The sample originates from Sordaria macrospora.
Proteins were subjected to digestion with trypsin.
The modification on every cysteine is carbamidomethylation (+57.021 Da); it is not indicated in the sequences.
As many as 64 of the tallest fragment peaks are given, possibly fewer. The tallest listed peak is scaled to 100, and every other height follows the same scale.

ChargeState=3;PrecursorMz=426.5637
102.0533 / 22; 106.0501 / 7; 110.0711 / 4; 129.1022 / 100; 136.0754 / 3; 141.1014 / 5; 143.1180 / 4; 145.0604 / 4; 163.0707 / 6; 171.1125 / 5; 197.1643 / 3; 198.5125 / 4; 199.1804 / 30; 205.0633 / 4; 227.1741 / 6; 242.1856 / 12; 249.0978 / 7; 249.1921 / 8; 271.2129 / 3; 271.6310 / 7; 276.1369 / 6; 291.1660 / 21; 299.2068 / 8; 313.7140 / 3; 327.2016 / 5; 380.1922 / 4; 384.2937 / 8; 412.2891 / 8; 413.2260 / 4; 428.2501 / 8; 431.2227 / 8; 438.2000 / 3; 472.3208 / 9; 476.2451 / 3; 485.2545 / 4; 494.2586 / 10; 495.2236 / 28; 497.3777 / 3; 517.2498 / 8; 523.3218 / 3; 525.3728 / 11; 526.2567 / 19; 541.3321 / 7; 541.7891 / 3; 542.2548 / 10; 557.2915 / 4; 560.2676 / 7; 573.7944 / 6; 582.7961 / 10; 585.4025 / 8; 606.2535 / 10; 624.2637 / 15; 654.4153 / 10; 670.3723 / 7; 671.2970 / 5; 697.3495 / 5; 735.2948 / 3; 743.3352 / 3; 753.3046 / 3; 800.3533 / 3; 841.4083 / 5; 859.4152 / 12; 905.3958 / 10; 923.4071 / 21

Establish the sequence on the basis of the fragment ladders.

With m/z 426.5637 and charge 3+, the precursor has a neutral mass of 1276.669 Da.

y series from the C-terminal end, starting value H2O + H+ (19.018):
y1 106.0501: +87.0323 = S
y2 163.0707: +57.0206 = G
y3 291.1660: +128.0953 = K
y4 438.2000: +147.0340 = M(+15.99)
y5 495.2236: +57.0236 = G
y6 624.2637: +129.0401 = E
y7 753.3046: +129.0409 = E
y9 923.4071: +170.1025 = a mass that would fit A + V, or G + L/I
Difference between MH+ and the last y ion: 354.27 = an unassigned stretch

Beginning at a proton (1.007), read the b ions from the N-terminus:
b2 227.1741: +226.1668 = maybe L/I + L/I
b4 412.2891: +185.1150 = a mass that would fit G + K
b5 525.3728: +113.0837 = L/I
b6 654.4153: +129.0425 = E

Given the precursor mass, the b ion at 227.1741 and the y ion at 923.4071 break bonds that are 128.10 apart: K
Given the precursor mass, the b ion at 412.2891 and the y ion at 923.4071 break bonds that are 57.01 apart: G

From these steps alone: [226.1668]KGLEEGM[Oxidation]KGS. Mass does not tell L from I, so L stands for either.

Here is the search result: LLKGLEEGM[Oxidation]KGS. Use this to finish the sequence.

226.1668 = LL (calculated 226.168)
Total: 1276.670 Da calculated, 1276.669 Da from the precursor.

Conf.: 99%
Identified fragments: {"106.0501": "y1 +S", "163.0707": "y2 +G", "291.1660": "y3 +K", "438.2000": "y4 +M[Oxidation]", "495.2236": "y5 +G", "624.2637": "y6 +E", "753.3046": "y7 +E", "923.4071": "y9 +GL", "526.2567": "y10++ +K", "582.7961": "y11++ +L", "227.1741": "b2 +LL", "412.2891": "b4 +KG", "525.3728": "b5 +L", "654.4153": "b6 +E", "494.2586": "b9++ +EGM[Oxidation]", "145.0604": "y2-H2O", "431.2227": "y5-CH4SO", "560.2676": "y6-CH4SO", "606.2535": "y6-H2O", "735.2948": "y7-H2O", "859.4152": "y9-CH4SO", "905.3958": "y9-H2O", "517.2498": "y10-H2O++", "573.7944": "y11-H2O++", "485.2545": "b9-H2O++", "199.1804": "a2", "384.2937": "a4", "497.3777": "a5", "143.1180": "int. GL-CO", "171.1125": "int. GL", "205.0633": "int. GM[Oxidation]", "242.1856": "int. LK", "276.1369": "int. M[Oxidation]K", "299.2068": "int. LKG", "428.2501": "int. KGLE", "102.0533": "immonium E"}